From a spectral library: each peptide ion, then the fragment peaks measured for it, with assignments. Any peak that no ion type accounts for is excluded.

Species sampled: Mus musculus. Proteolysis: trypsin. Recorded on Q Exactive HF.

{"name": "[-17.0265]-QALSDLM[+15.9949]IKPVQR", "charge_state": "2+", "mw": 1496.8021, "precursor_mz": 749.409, "mzs": [175.119, 296.161, 499.299, 611.303, 627.394, 717.411, 740.472], "intensities": [25, 28, 100, 17, 54, 86, 20], "assignment": ["y1", "b3", "y4", "b6", "y5", "prec-CH4SO^2", "y6"]}
Reliability: 99%

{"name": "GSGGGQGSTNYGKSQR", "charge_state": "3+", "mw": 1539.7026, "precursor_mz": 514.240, "mzs": [115.050, 117.066, 127.050, 145.061, 184.071, 186.087, 390.210, 549.270, 575.324, 604.788, 633.299, 641.810, 670.323, 738.388, 852.425, 1097.542], "intensities": [16, 17, 17, 49, 12, 13, 19, 100, 42, 44, 12, 14, 24, 12, 16, 14], "assignment": ["int(GG)", "a2", "b2-H2O", "b2", "b3-H2O", "int(GQ)", "y3", "y10^2", "y5", "y11-NH3^2", "y12-NH3^2", "y12^2", "y13^2", "y6", "y7", "y10"]}
Reliability: 99%

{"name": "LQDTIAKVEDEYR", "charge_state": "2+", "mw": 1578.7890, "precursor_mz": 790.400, "mzs": [175.119, 242.150, 338.182, 458.222, 467.224, 669.830, 810.358, 1009.494, 1122.573, 1338.648], "intensities": [24, 27, 18, 42, 20, 20, 18, 100, 22, 22], "assignment": ["y1", "b2", "y2", "b4", "y3", "y11^2", "y6", "y8", "y9", "y11"]}
Reliability: 99%

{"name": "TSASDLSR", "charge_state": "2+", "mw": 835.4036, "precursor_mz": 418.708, "mzs": [131.082, 159.076, 161.092, 171.076, 175.119, 189.087, 242.113, 245.124, 262.151, 274.103, 359.178, 375.235, 490.262, 577.294, 630.322, 648.331, 717.352, 735.363], "intensities": [14, 13, 67, 38, 19, 38, 16, 6, 8, 5, 5, 34, 20, 68, 6, 100, 6, 40], "assignment": ["int(SA-CO)", "int(SA)", "a2", "b2-H2O", "y1", "b2", "b3-H2O", "y2-NH3", "y2", "int(ASD)", "y7-H2O^2", "y3", "y4", "y5", "y6-H2O", "y6", "y7-H2O", "y7"]}
Reliability: 99%